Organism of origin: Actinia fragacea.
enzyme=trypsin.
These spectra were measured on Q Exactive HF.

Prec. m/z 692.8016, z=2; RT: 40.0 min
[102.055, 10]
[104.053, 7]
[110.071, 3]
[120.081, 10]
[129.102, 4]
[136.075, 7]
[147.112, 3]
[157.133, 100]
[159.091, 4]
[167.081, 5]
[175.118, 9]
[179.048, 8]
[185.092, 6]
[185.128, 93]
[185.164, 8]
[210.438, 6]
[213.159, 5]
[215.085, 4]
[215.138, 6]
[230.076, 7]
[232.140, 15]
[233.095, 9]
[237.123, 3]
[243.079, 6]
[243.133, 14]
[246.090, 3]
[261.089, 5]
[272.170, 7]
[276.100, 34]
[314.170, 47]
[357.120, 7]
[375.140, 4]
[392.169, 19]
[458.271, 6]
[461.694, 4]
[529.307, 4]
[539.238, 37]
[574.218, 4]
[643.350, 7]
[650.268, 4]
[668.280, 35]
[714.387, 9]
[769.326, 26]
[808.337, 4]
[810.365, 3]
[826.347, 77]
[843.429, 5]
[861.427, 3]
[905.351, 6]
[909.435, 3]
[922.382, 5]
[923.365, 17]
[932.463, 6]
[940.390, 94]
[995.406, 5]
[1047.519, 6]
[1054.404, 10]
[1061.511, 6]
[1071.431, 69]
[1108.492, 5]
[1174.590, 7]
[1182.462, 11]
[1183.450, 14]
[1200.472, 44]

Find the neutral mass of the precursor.
From (m/z − 1.00728) × 2 we get 1383.589 Da.

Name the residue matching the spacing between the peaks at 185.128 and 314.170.
The two peaks differ by 129.042; this matches glutamate (E), residue mass 129.043.

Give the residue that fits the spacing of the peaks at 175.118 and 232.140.
Gap: 57.022 | Match: glycine (G) | Residue mass: 57.021

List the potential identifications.
ALEMNGTEFC[Carbamidomethyl]GR
P(correct): 99%

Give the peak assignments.
175.118 = y1 +R, 232.140 = y2 +G, 392.169 = y3 +C[Carbamidomethyl], 539.238 = y4 +F, 668.280 = y5 +E, 769.326 = y6 +T, 826.347 = y7 +G, 940.390 = y8 +N, 1071.431 = y9 +M, 1200.472 = y10 +E, 185.128 = b2 +AL, 314.170 = b3 +E, 375.140 = y3-NH3, 650.268 = y5-H2O, 808.337 = y7-H2O, 922.382 = y8-H2O, 923.365 = y8-NH3, 461.694 = y8-H2O++, 1054.404 = y9-NH3, 1182.462 = y10-H2O, 1183.450 = y10-NH3, 157.133 = a2, 215.138 = int(LE-CO), 233.095 = int(EM-CO), 243.079 = int(EM-H2O), 243.133 = int(LE), 246.090 = int(MN), 261.089 = int(EM), 102.055 = imm. E, 104.053 = imm. M, 120.081 = imm. F

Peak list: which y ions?
y1, y2, y3, y4, y5, y6, y7, y8, y9 and y10.

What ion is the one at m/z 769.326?
At m/z 769.326: y6, corresponding to the last 6 residues (TEFCGR), charge 1+.